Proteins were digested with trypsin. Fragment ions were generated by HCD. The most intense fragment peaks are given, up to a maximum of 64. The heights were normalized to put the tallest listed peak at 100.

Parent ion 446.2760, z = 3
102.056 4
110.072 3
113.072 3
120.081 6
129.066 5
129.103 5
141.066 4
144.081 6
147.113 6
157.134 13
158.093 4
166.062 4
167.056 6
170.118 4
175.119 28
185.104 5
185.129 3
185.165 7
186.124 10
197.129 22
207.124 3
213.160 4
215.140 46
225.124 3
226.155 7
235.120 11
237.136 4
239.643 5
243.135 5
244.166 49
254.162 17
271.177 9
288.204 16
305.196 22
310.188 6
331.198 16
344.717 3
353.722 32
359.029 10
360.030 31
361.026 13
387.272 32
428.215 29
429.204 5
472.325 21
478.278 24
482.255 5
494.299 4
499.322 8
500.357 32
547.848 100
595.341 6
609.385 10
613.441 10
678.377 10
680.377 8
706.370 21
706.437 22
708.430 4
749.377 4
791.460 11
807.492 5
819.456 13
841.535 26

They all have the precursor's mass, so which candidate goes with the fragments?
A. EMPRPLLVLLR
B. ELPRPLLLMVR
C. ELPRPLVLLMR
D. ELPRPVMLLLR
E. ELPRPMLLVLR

Which one? E, ELPRPMLLVLR. Ion matches (b and y): 4 for A, 7 for B, 7 for C, 6 for D and 9 for E.

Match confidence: almost certain, 99%
What each peak is:
547.848 y9++
215.140 a2
500.357 y4
387.272 y3
175.119 y1
841.535 y7
478.278 b4-H2O
706.370 b6-H2O
254.162 internal PR
288.204 y2
819.456 b7-H2O
613.441 y5
271.177 y2-NH3
499.322 y8++
185.165 internal LV-CO
595.341 internal PRPML
243.135 b2
482.255 internal PRPM
239.643 b4-H2O++
102.056 a1
213.160 internal LV
158.093 y1-NH3
225.124 b2-H2O